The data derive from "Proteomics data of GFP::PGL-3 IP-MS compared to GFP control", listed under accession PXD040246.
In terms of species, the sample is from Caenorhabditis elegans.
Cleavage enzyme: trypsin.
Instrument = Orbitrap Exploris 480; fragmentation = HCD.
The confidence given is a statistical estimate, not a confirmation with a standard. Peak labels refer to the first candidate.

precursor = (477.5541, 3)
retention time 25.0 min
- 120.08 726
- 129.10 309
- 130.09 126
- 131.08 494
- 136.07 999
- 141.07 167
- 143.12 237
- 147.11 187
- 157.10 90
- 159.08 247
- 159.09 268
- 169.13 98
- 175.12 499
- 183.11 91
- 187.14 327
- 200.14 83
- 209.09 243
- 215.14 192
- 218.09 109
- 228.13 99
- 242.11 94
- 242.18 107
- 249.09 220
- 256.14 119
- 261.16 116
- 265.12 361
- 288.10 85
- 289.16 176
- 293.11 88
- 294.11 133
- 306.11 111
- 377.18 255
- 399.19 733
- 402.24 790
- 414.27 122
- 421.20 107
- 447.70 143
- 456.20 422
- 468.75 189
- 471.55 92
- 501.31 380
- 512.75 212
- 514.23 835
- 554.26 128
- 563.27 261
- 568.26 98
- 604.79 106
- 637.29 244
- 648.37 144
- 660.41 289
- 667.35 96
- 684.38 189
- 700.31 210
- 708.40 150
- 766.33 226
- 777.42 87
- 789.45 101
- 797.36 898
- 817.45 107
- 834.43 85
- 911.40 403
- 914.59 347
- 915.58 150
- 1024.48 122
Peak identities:
mz,ion
175.12,y1
377.18,y3
514.23,y4
700.31,y5
797.36,y6
399.19,y6++
911.40,y7
456.20,y7++
1024.48,y8
512.75,y8++
563.27,y9++
159.08,b2
306.11,b3
447.70,y7-NH3++
554.26,y9-H2O++
141.07,b2-H2O
242.11,b3-CH4SO
288.10,b3-H2O
131.08,a2
471.55,parent-H2O+++
187.14,int(TL-CO)
200.14,int(LN-CO)
215.14,int(TL)
228.13,int(LN)
249.09,int(TM[+15.9949])
159.09,Imm-W
ID: GTM[+15.9949]TLNPWHSDR (prob. 99%)
Modified residues: oxidation on M3; Calculated mass: 1429.6408 Da; Error: -0.3 ppm; Backbone bonds with an ion: 9 of 11; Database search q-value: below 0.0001; Source protein: 26S proteasome non-ATPase regulatory subunit 2 (rpn-1, Q9GZH5); Position in protein: 833-844; Neutral mass: 1429.640 Da